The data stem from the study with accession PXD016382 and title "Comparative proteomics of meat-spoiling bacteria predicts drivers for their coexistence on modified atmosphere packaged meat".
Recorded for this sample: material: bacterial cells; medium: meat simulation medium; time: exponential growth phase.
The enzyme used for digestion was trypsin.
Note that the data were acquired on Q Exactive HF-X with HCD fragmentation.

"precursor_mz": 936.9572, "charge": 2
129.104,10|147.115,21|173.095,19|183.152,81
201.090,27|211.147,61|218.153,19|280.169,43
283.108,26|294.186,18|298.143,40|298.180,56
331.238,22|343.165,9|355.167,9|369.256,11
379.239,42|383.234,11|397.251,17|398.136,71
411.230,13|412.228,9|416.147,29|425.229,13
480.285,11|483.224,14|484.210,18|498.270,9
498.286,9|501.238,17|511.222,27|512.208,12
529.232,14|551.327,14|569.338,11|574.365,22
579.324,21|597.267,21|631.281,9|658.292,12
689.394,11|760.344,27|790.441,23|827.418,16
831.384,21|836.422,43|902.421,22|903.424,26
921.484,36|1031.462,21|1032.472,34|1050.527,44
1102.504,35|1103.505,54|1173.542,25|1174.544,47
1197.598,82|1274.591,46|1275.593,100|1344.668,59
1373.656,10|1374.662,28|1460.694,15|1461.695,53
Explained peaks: [(129.104, "y1-H2O+"), (147.115, "y1+"), (218.153, "y2+"), (283.108, "b3-H2O+"), (331.238, "y3+"), (343.165, "internal NDL"), (398.136, "b4-H2O+"), (416.147, "b4+"), (501.238, "a5+"), (511.222, "b5-H2O+"), (512.208, "b5-NH3+"), (529.232, "b5+"), (574.365, "y6+"), (658.292, "b6-H2O+"), (689.394, "y7+"), (790.441, "y8+"), (921.484, "y9+"), (1050.527, "y10+"), (1197.598, "y11+"), (1344.668, "y12+")]
Interpretation: EGNDLFFEMTDSGVIAK
Confidence in the match: very likely, 90%
Next best: n/a
Mods: none
Calculated monoisotopic mass: 1871.8611 Da
Share of listed intensity explained: 31%
Source protein: ATP synthase subunit beta (atpD, A0A2X0QPK8)
Organism: Brochothrix thermosphacta
Measured neutral mass: 1871.900 Da
Order not shown by the fragments: E1-D4, S12-V14
Likely interfering peptide: AEPLSVTAAEAAYGDMFK (2+, m/z 935.96): b2+ 201.090, y2+ 294.186, b3+ 298.143, b4+ 411.230, y3+ 425.229, y6+ 760.344, y7+ 831.384, y8+ 902.421, y9+ 1031.462, y10+ 1102.504, y11+ 1173.542, y12+ 1274.591, y13+ 1373.656, y14+ 1460.694